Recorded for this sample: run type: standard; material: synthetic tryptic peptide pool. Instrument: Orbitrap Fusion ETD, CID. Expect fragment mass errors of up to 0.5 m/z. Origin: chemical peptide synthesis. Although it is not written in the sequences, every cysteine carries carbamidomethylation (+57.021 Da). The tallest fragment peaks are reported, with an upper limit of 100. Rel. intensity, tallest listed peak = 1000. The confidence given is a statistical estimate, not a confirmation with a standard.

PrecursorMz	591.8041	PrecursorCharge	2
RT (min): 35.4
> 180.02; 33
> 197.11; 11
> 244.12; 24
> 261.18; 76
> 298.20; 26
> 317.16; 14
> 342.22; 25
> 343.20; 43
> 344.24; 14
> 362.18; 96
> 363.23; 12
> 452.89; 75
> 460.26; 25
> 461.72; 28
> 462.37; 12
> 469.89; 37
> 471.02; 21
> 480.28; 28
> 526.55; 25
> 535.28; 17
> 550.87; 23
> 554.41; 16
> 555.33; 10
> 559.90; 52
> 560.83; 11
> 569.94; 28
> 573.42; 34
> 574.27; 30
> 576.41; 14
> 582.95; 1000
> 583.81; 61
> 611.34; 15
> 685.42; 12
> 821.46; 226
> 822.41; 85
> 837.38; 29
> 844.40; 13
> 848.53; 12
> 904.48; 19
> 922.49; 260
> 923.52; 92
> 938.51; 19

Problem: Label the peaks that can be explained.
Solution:
244.12  b_2-17
261.18  b_2
362.18  b_3
363.23  b_3 13C
452.89  y_8-18^2+
461.72  y_8^2+
480.28  y_4
582.95  parent-18^2+
821.46  y_7
822.41  y_7 13C
922.49  y_8
923.52  y_8 13C

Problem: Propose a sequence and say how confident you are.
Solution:
1) LM[Oxidation]TPIMYAAR: secure

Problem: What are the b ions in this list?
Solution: b2 and b3.